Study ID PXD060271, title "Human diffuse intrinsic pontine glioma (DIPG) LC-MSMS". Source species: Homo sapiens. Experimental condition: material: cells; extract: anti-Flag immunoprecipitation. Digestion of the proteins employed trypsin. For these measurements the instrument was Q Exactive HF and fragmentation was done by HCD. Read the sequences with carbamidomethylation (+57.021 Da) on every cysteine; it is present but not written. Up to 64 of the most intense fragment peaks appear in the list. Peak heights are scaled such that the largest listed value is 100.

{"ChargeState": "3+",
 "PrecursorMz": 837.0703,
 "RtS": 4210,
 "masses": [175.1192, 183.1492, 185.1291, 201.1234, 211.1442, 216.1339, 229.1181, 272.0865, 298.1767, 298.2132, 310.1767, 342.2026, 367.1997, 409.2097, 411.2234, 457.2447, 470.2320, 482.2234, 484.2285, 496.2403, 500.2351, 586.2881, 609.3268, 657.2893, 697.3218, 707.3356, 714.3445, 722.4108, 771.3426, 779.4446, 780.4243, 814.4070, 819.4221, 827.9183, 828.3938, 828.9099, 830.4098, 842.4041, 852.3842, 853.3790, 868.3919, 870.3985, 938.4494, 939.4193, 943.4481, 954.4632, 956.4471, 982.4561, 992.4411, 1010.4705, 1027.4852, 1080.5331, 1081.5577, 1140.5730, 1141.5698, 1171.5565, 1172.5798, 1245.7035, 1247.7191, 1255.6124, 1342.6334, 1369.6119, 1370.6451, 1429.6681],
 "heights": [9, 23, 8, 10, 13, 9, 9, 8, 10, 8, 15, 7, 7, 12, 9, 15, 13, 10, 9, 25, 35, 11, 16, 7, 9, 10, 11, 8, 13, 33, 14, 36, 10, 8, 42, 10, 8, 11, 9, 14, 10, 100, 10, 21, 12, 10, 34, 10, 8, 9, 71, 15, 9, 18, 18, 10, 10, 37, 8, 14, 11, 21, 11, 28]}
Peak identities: y2 +YK at 310.1767 | y3 +F at 457.2447 | y4 +E at 586.2881 | y5 +Q at 714.3445 | y6 +N at 828.3938 | y7 +Q at 956.4471 | y8 +A at 1027.4852 | y9 +I at 1140.5730 | y10 +D at 1255.6124 | y11 +S at 1342.6334 | y12 +S at 1429.6681 | b5 at 657.2893 | b6 +N at 771.3426 | b7 +V at 870.3985 | b8²⁺ +P at 484.2285 | b9 +I at 1080.5331 | b12 +SSD at 1369.6119 | y5-NH3 at 697.3218 | y7-H2O at 938.4494 | y7-NH3 at 939.4193 | y8-NH3 at 1010.4705 | b7-H2O at 852.3842 | b7-NH3 at 853.3790 | a7 at 842.4041 | int PI-CO at 183.1492 | int IA at 185.1291 | int IS at 201.1234 | int PI at 211.1442 | int DI at 229.1181 | int PIS at 298.1767 | int PISSD at 500.2351 | y9+i at 1141.5698
Leading candidate: YSDKYNVPISSDIAQNQEFYK
Reliability: confident
Calculated mass: 2508.1809 Da; Explained intensity: 61%; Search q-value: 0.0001; Organism: Homo sapiens; Order taken from the database: Y1-Y5, Y20-K21